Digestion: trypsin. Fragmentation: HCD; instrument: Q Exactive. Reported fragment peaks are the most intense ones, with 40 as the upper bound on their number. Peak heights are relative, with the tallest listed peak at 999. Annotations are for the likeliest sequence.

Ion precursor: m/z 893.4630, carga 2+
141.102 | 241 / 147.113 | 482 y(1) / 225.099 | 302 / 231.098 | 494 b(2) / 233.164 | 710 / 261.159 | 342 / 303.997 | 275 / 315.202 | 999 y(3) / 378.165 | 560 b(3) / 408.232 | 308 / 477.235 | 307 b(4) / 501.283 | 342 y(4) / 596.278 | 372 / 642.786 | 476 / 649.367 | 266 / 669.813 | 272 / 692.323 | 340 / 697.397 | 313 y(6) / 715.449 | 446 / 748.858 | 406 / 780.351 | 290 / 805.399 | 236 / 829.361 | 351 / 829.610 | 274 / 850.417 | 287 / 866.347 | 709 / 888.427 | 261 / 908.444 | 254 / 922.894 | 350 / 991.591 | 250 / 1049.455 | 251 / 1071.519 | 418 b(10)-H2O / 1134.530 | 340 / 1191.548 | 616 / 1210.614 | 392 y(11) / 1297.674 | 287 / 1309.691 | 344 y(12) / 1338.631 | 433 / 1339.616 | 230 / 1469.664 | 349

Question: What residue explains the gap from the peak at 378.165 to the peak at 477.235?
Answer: Difference 99.070, in line with valine (V) (residue mass 99.068).

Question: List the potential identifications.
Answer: TEFVVDNGLNPVWPAK (very strong)

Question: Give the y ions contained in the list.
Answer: y1, y3, y4, y6, y11 and y12.

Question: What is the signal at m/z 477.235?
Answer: At m/z 477.235: b(4), corresponding to the first 4 residues (TEFV), charge 1+.

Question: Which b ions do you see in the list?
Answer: b2, b3 and b4.

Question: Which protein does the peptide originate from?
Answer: 1-phosphatidylinositol 4,5-bisphosphate phosphodiesterase gamma-1 (PLCG1, P08487), residues 1128 to 1143.